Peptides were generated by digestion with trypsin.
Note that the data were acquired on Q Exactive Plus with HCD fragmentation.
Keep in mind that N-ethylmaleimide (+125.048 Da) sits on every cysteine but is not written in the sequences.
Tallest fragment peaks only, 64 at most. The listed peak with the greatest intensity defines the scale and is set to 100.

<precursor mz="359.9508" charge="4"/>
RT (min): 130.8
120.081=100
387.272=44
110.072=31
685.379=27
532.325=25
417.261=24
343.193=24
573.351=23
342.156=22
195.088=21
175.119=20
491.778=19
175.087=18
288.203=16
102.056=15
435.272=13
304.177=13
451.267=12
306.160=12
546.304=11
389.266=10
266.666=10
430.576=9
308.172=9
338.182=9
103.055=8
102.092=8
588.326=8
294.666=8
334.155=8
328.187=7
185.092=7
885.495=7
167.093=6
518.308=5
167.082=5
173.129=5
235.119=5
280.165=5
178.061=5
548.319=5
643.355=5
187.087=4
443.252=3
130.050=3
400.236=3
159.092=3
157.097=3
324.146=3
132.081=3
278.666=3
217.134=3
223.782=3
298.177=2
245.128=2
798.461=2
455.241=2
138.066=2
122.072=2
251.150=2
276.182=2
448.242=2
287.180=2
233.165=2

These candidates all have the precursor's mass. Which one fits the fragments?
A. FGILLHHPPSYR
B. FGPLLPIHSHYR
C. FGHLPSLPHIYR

Choice C (FGHLPSLPHIYR). A count of matched b and y ions gives 3 for A, 4 for B and 16 for C.

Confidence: almost certain, 99%
Assignments: {"110.072": "imm H", "120.081": "imm F", "157.097": "internal-PS-CO", "167.082": "internal-PS-H2O", "167.093": "internal-GH-CO", "175.119": "y1", "185.092": "internal-PS", "187.087": "b2-H2O", "195.088": "internal-GH", "235.119": "internal-PH", "251.150": "internal-HL", "280.165": "internal-LPS-H2O", "294.666": "y4++", "298.177": "internal-LPS", "308.172": "internal-GHL", "324.146": "b3-H2O", "328.187": "y8+++", "338.182": "y2", "342.156": "b3", "343.193": "y5++", "430.576": "y11+++", "443.252": "y7++", "451.267": "y3", "455.241": "b4", "491.778": "y8++", "548.319": "y9++", "588.326": "y4", "685.379": "y5", "798.461": "y6", "885.495": "y7"}
Apparently also in the isolation window: RFLEPFLR/3 at m/z 359.88, with y2 288.203, b2 304.177, b3 417.261, y3 435.272, y4 532.325, b4 546.304, b5 643.355